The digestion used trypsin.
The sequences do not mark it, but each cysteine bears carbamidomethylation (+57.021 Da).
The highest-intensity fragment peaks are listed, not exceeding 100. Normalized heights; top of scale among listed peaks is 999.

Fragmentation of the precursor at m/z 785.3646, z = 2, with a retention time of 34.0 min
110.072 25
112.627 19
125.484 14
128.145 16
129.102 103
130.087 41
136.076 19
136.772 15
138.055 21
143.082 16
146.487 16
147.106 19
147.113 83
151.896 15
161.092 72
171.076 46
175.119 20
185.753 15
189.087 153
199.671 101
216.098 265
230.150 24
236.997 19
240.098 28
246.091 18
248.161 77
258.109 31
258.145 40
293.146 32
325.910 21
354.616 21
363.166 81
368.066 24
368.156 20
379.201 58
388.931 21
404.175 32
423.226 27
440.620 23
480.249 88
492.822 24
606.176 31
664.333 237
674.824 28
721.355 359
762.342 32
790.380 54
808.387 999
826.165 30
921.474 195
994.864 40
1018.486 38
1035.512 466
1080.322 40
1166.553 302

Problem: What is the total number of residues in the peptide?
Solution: 15 residues long.

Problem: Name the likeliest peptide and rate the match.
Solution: TSSQMNISGPSTMTK (high, 99%)

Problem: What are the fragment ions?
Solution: 129.10 y1-H2O, 130.09 y1-NH3, 147.11 y1, 161.09 a2, 171.08 b2-H2O, 189.09 b2, 216.10 int(SQ), 230.15 y2-H2O, 246.09 int(MN), 248.16 y2, 258.11 b3-H2O, 258.15 int(ISG), 379.20 y3, 404.18 b4, 480.25 y4, 664.33 y6, 721.36 y7, 762.34 b7, 790.38 y8-H2O, 808.39 y8, 921.47 y9, 1018.49 y10-NH3, 1035.51 y10, 1166.55 y11

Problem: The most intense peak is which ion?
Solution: Peak m/z 808.387 -> y8: the last 8 residues (SGPSTMTK), charge 1+.

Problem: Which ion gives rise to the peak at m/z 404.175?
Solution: The peak at m/z 404.175 belongs to b4, i.e. the first 4 residues (TSSQ), charge 1+.